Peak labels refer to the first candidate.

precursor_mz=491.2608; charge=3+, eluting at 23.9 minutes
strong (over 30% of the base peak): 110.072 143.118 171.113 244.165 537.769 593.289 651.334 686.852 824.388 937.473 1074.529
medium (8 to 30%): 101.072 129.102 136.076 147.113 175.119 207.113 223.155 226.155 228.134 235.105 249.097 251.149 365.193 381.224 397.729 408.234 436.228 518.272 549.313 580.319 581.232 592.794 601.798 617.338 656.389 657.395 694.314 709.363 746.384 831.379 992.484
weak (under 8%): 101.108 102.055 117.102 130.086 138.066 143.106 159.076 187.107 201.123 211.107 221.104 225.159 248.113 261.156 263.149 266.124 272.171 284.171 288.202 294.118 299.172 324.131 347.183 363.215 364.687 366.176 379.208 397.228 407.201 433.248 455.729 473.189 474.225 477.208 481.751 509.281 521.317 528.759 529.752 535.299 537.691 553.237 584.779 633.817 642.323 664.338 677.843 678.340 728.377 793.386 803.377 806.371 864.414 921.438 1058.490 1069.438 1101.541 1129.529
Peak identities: [(147.113, "y1+ +K"), (244.165, "y2+ +P"), (381.224, "y3+ +H"), (509.281, "y4+ +Q"), (580.319, "y5+ +A"), (709.363, "y6+ +E"), (824.388, "y7+ +D"), (937.473, "y8+ +I"), (1074.529, "y9+ +H"), (537.769, "y9++"), (601.798, "y10++ +Q"), (651.334, "y11++ +V"), (686.852, "y12++ +A"), (171.113, "b2+ +VA"), (535.299, "b5+ +VQH"), (129.102, "y1-H2O+"), (130.086, "y1-NH3+"), (226.155, "y2-H2O+"), (363.215, "y3-H2O+"), (806.371, "y7-H2O+"), (528.759, "y9-H2O++"), (592.794, "y10-H2O++"), (593.289, "y10-NH3++"), (642.323, "y11-H2O++"), (677.843, "y12-H2O++"), (678.340, "y12-NH3++"), (518.272, "b5-NH3+"), (746.384, "b7-NH3+"), (143.118, "a2+"), (223.155, "internal HI-CO"), (228.134, "internal VQ"), (251.149, "internal HI"), (266.124, "internal QH"), (299.172, "internal AVQ"), (365.193, "internal VQH"), (366.176, "internal HID"), (379.208, "internal QHI"), (436.228, "internal AVQH"), (101.072, "imm Q"), (101.108, "imm K"), (102.055, "imm E"), (110.072, "imm H")]
Leading candidate: VAVQHIDEAQHPK [confident]
Monoisotopic mass: 1470.7579 Da; Share of listed intensity explained: 72%; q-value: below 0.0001; Protein match: Uncharacterized protein (AXG93_374s1170, A0A176WHS5); Position in protein: 219-231; Precursor neutral mass: 1470.761 Da

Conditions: This sample is of Marchantia polymorpha origin. The sample: run type: fraction series; material: thallus with rhizoids; pooled conditions: Tak-1, Tak-2, Mpfer-1, Mpmri-1; extract: strong cation exchange fractionation; fraction: SCX fraction 8. The enzyme used for digestion was trypsin. Acquisition: HCD on Q Exactive Plus.